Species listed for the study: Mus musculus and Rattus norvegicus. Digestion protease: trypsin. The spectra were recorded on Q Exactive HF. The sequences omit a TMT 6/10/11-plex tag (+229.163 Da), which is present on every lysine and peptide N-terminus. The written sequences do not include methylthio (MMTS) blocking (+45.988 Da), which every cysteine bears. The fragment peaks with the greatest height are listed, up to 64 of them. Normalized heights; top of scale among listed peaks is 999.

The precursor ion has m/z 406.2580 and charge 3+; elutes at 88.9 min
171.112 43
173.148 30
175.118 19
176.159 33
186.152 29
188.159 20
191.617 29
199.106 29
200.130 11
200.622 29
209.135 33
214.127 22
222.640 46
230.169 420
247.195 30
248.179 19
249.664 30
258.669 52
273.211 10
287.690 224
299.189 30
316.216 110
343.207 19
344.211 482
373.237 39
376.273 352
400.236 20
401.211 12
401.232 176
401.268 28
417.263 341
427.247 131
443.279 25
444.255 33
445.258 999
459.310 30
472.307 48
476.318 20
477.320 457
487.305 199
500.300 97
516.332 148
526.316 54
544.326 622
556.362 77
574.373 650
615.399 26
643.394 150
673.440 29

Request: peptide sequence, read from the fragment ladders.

The precursor appears at m/z 406.2580 with charge 3+; its neutral mass is 1215.752 Da.

Reading from the C-terminal end, the y series starts at water plus a proton (19.018):
y1 376.273: +357.255 = K(+229.16)
y2 477.320: +101.047 = T
y3 574.373: +97.053 = P
y4 673.440: +99.067 = V
Mass difference, last y ion to MH+: 543.32 = a gap that fits Q + W, after taking off the terminal +229.16 (order open)

b series from the N-terminal end, starting value H+ (1.007):
b1 344.211: +343.204 = N with the terminal +229.16
b2 445.258: +101.047 = T
b3 544.326: +99.068 = V
b4 643.394: +99.068 = V
End of the b ladder to MH+ - H2O: 555.35 = unidentified residues

The match is NTVVPTK (calculated mass 1215.759 Da).

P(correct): 99%
Peak annotations:
171.112: internal PT-CO
199.106: internal PT
230.169: whole tag
287.690: y3 2+
316.216: a1
344.211: b1
376.273: y1
417.263: a2
427.247: b2-H2O
445.258: b2
459.310: y2-H2O
477.320: y2
516.332: a3
526.316: b3-H2O
544.326: b3
556.362: y3-H2O
574.373: y3
615.399: a4
643.394: b4
673.440: y4